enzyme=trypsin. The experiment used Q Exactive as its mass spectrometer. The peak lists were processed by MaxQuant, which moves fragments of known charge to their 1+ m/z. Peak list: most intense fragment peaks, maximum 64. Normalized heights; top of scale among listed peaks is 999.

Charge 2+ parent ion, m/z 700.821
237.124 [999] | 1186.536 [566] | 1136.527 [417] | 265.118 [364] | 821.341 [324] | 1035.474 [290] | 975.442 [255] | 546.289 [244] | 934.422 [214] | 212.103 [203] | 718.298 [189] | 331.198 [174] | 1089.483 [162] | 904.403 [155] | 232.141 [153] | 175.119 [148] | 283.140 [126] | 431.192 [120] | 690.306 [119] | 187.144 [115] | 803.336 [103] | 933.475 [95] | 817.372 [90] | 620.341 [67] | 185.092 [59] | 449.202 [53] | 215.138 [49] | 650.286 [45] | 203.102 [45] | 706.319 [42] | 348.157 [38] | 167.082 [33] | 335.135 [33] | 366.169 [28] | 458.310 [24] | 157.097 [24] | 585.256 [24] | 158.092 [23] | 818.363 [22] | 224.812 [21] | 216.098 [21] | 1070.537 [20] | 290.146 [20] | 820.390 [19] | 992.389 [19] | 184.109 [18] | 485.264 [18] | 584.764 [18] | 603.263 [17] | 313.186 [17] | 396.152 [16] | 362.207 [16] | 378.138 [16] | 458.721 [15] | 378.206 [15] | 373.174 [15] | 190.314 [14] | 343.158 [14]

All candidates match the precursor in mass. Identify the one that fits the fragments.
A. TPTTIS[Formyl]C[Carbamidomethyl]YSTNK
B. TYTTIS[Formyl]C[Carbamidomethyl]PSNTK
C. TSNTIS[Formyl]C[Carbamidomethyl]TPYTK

(B)
Counting the matched b and y ions gives 2 for A, 10 for B and 1 for C.

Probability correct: 0.90
What each peak is: 157.097 internal PS-CO, 167.082 internal PS-H2O, 185.092 internal PS, 187.144 internal TI-CO, 203.102 internal TT, 215.138 internal TI, 216.098 internal NT, 237.124 a2, 265.118 b2, 348.157 b3-H2O, 362.207 y3, 366.169 b3, 449.202 b4-H2O, 458.721 y8-H2O²⁺, 546.289 y5, 650.286 y11²⁺, 706.319 y6, 803.336 y7-H2O, 821.341 y7, 934.422 y8, 1035.474 y9, 1136.527 y10